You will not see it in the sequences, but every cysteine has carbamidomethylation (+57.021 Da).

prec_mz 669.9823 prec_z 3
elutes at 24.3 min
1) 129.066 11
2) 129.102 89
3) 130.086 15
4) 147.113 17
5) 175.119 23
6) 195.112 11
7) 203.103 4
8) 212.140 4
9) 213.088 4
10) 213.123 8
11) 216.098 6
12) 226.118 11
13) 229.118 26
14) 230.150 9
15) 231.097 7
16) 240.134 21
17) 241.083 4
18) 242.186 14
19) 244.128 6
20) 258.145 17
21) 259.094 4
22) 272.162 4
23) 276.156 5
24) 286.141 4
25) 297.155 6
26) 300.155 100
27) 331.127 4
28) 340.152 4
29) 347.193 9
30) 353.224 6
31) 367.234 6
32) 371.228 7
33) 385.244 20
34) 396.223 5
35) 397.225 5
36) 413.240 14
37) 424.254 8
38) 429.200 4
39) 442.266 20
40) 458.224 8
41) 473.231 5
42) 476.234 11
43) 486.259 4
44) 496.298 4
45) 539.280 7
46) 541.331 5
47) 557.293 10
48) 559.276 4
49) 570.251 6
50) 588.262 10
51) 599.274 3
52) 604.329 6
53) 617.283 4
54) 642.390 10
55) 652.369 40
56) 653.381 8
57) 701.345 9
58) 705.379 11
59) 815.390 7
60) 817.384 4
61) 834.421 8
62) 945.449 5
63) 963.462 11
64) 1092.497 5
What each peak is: [(147.113, "y1"), (276.156, "y2"), (347.193, "y3"), (476.234, "y4"), (604.329, "y5"), (705.379, "y6"), (834.421, "y7"), (963.462, "y8"), (1092.497, "y9"), (129.066, "b2"), (216.098, "b3"), (331.127, "b4"), (588.262, "b6"), (701.345, "b7"), (815.390, "b8"), (129.102, "y1-H2O"), (130.086, "y1-NH3"), (258.145, "y2-H2O"), (458.224, "y4-H2O"), (945.449, "y8-H2O"), (473.231, "y8-H2O 2+"), (570.251, "b6-H2O"), (371.228, "int(KEL)"), (486.259, "int(DKEL)")]
Top hit: AGSDKELNTEEETKEAEK
Posterior probability: 0.99
Other contenders: none close
Molecular formula: C81H134N22O37; Calculated mass: 2006.9280 Da; Precursor mass error: -1.5 ppm; Intensity explained: 38%; Cleavages seen: 15 of 17; From protein: Chaperone protein HtpG (htpG, P61188); Position in protein: 499-516; Species: Treponema denticola

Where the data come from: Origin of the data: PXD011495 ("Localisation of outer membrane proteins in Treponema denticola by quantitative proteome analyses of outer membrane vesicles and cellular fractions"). Sample organism: Treponema denticola ATCC 35405. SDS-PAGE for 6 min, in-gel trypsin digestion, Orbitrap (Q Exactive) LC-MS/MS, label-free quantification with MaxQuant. Sample details: strain: ATCC 35405. The proteins were cleaved with trypsin. Acquisition was done on Q Exactive.